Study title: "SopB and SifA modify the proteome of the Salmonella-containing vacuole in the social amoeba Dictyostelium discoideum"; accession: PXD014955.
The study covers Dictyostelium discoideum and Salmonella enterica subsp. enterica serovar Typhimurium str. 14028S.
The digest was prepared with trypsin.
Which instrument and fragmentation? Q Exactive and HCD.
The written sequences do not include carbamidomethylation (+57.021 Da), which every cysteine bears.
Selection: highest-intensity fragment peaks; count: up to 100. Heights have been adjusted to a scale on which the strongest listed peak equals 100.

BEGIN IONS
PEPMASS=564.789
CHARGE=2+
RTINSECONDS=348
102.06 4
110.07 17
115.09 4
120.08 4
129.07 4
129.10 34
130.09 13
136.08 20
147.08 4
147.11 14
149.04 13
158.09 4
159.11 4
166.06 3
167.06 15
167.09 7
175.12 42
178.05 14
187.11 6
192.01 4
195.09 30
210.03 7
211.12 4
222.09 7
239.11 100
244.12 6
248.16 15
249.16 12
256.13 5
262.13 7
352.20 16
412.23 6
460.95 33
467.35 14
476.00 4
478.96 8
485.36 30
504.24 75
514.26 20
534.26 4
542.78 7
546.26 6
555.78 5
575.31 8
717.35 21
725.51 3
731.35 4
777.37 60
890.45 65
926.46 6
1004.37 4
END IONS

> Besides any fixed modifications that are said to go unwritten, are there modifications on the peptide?
No, there is none to report.

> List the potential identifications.
THISDESALR
Est. probability: 90%
Alternative assignments: none

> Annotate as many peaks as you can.
239.11 → b2
890.45 → y8
777.37 → y7
175.12 → y1
514.26 → y9++
110.07 → imm. H
352.20 → b3
575.31 → y5
555.78 → precursor-H2O++
211.12 → a2
102.06 → imm. E
158.09 → y1-NH3

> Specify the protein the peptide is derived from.
Alpha-protein kinase vwkA (vwkA, Q6B9X6, Dictyostelium discoideum), residues 63 to 72.

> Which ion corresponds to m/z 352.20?
The peak at m/z 352.20 belongs to b3, i.e. the first 3 residues (THI), charge 1+.

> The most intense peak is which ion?
That peak, m/z 239.11, is b2: the first 2 residues (TH), charge 1+.